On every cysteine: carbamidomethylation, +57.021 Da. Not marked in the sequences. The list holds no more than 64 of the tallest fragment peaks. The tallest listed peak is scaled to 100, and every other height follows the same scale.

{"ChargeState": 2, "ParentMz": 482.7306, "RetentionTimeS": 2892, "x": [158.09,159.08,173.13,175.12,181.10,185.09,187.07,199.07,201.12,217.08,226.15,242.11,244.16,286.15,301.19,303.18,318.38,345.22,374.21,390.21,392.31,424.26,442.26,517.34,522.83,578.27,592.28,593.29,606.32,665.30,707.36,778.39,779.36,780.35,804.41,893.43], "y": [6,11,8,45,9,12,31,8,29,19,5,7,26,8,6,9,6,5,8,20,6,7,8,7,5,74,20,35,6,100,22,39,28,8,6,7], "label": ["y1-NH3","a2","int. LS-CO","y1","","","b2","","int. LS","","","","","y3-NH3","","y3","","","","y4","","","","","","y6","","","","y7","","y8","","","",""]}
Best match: ADLSGMSGAR
Confidence: 99%
Organism: Homo sapiens; Precursor neutral mass: 963.447 Da; Residues whose order the peaks leave open: A1-D2, G5-M6, G8-A9

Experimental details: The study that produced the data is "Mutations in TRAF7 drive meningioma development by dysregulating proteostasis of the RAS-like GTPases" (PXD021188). Sample organism: Homo sapiens. Conditions of this sample: material: primary meningeal cells; extract: tryptic digest, total proteome. Protease: trypsin. What were the spectra measured on? Q Exactive HF.